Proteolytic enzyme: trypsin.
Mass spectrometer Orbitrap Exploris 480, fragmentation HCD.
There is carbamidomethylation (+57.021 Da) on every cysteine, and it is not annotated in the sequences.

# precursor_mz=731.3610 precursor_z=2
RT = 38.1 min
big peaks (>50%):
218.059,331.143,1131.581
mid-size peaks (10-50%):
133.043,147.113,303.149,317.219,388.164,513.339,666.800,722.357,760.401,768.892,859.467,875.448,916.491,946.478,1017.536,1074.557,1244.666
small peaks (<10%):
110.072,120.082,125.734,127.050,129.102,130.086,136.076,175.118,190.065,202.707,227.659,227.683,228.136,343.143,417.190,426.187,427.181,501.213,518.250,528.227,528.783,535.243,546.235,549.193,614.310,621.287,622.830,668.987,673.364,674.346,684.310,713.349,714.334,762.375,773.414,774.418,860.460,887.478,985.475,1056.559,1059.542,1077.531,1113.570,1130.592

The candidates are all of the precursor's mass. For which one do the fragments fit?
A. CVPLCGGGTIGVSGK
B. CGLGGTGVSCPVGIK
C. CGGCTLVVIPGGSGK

Answer: B

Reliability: near certain, 99%
Identified fragments: 129.102 y1-H2O, 130.086 y1-NH3, 133.043 a1, 147.113 y1, 190.065 a2, 218.059 b2, 303.149 a3, 317.219 y3, 331.143 b3, 388.164 b4, 513.339 y5, 528.227 b6-H2O, 528.783 y11-H2O^2, 546.235 b6, 622.830 y13^2, 673.364 y6, 684.310 b8-H2O, 722.357 precursor-H2O^2, 760.401 y7, 859.467 y8, 916.491 y9, 1017.536 y10, 1074.557 y11, 1113.570 y12-H2O, 1131.581 y12, 1244.666 y13